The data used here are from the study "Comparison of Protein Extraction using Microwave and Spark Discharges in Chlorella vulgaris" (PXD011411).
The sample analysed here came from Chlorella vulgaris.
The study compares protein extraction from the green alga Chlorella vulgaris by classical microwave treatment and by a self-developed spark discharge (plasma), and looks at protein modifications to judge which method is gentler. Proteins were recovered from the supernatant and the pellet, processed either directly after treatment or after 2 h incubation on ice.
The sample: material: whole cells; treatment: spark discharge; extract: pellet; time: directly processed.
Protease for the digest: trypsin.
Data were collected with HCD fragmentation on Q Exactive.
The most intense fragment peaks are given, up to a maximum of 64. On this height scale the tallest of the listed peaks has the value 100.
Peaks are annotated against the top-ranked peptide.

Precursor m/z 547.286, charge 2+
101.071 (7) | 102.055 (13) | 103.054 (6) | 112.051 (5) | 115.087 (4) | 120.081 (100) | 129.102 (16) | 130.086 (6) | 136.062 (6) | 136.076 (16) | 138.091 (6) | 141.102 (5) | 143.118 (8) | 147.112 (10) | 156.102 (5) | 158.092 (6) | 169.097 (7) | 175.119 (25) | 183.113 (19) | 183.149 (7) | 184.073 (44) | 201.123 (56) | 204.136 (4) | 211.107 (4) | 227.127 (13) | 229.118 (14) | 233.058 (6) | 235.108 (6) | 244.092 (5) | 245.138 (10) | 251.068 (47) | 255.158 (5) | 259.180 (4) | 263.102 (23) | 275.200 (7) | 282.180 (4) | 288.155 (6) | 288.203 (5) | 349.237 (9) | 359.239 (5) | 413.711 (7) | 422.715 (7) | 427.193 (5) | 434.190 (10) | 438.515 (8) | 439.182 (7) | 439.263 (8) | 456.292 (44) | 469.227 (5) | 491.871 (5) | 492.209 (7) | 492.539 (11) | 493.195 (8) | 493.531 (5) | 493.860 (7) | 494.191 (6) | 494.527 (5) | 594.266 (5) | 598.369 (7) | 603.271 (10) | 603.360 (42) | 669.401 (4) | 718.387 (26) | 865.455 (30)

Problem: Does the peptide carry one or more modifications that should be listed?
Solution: No, none.

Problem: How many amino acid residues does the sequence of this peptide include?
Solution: 9 amino acid residues.

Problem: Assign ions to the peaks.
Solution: 175.12 = y1 +R | 288.20 = y2 +L | 359.24 = y3 +A | 456.29 = y4 +P | 603.36 = y5 +F | 718.39 = y6 +D | 865.46 = y7 +F | 229.12 = b2 +EV | 158.09 = y1-NH3 | 439.26 = y4-NH3 | 211.11 = b2-H2O | 102.06 = a1 | 201.12 = a2 | 141.10 = internal PA-CO | 169.10 = internal PA | 235.11 = internal FD-CO | 263.10 = internal FD | 282.18 = internal PAL | 120.08 = immonium F

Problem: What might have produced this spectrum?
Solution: EVFDFPALR (secure)

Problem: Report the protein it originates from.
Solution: phosphoglucomutase (alpha-D-glucose-1,6-bisphosphate-dependent) (D9Q98_001983, A0A9D4TVC9), residues 255 to 263.

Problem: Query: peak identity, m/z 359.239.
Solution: m/z: 359.239 | Ion: y3 | Description: the last 3 residues (ALR), charge 1+

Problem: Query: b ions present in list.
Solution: b2.